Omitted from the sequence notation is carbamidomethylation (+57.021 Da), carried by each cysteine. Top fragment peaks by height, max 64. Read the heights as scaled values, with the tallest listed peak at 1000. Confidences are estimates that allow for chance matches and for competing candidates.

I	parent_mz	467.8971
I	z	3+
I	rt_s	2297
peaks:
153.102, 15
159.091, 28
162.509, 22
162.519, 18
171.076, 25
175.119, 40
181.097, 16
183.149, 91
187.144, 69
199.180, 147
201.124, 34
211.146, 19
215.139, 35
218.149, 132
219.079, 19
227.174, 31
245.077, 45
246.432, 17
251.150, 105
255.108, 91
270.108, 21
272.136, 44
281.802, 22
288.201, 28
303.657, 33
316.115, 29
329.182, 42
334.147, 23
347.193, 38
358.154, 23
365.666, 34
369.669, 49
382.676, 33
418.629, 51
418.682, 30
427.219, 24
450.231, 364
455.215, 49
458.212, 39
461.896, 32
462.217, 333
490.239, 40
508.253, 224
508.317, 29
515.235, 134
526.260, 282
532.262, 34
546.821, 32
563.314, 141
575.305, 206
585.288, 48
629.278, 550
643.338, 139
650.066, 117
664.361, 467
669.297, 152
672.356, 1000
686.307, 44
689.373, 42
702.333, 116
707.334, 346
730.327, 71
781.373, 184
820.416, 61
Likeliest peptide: DRWGNTPIDEAK, probability 0.99
Mods: none
Elemental formula: C60H92N18O21
Mass error: +0.7 ppm
Matched intensity: 47%
Bonds covered: 9 of 11
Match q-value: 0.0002
Protein match: glutaminase (LOC113108354, A0A6P6Q184)
Stretches of unproven order: D1-R2, A11-K12
Assignments:
| m/z | ion |
|---|---|
| 159.091 | immonium W |
| 183.149 | PI-CO internal |
| 201.124 | y2-NH3 |
| 211.146 | PI internal |
| 218.149 | y2 |
| 245.077 | DE internal |
| 255.108 | b2-NH3 |
| 272.136 | b2 |
| 316.115 | DEA internal |
| 329.182 | y3-H2O |
| 347.193 | y3 |
| 365.666 | b6^2 |
| 427.219 | TPID internal |
| 455.215 | PIDE internal |
| 458.212 | b3 |
| 461.896 | prec-H2O^3 |
| 462.217 | y4 |
| 515.235 | b4 |
| 575.305 | y5 |
| 629.278 | b5 |
| 672.356 | y6 |
| 702.333 | a6 |
| 730.327 | b6 |
Further peaks fit a co-eluting peptide: HLTSSPITLSTSR [z=3] - y1 175.119, b2 251.150, y4 450.231, b5 526.260, y5 563.314, y6 664.361

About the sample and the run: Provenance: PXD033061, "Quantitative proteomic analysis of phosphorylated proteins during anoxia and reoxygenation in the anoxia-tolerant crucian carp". organism=Carassius carassius. Experimental condition: material: brain; extract: phosphopeptides (TiO2 enrichment). Cleavage enzyme: trypsin. Mass spectrometer used: Q Exactive.